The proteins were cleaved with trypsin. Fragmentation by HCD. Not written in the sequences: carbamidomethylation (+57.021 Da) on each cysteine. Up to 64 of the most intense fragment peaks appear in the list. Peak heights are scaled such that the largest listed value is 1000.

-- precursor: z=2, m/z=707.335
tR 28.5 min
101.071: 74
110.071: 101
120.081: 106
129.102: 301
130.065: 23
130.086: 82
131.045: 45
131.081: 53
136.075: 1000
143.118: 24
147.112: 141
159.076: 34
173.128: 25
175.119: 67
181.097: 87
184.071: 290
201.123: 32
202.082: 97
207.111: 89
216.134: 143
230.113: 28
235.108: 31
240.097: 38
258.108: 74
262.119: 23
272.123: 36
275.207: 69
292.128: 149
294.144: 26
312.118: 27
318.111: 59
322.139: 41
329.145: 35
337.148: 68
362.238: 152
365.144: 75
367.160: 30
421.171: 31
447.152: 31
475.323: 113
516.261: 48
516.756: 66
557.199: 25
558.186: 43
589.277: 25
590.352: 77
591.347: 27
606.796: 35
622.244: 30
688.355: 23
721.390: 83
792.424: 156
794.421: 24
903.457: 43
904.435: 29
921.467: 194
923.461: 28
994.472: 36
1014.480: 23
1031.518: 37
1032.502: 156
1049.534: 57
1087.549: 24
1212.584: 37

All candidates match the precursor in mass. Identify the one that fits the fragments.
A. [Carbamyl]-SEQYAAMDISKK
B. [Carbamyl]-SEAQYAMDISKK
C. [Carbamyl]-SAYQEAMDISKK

Choice C ([Carbamyl]-SAYQEAMDISKK). b and y ion matches: 9 for A, 9 for B and 15 for C.

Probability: 0.99
Explained peaks: 136.075 = imm Y, 129.102 = y1-H2O, 184.071 = b2-H2O, 921.467 = y8, 792.424 = y7, 1032.502 = y9-NH3, 362.238 = y3, 292.128 = YQ internal, 216.134 = SK internal, 147.112 = y1, 475.323 = y4, 202.082 = b2, 207.111 = AY-CO internal, 721.390 = y6, 130.086 = y1-NH3, 590.352 = y5, 365.144 = b3, 258.108 = QE internal, 101.071 = imm Q, 275.207 = y2, 337.148 = a3, 516.756 = y9-NH3++, 318.111 = AMD internal, 1049.534 = y9, 516.261 = y9-H2O++, 131.045 = b1, 903.457 = y8-H2O, 240.097 = QE-H2O internal, 1212.584 = y10, 1031.518 = y9-H2O, 606.796 = y10++, 329.145 = QEA internal, 201.123 = IS internal, 235.108 = AY internal, 447.152 = EAMD internal, 421.171 = YQE internal, 622.244 = b5, 904.435 = y8-NH3, 230.113 = QE-CO internal, 173.128 = IS-CO internal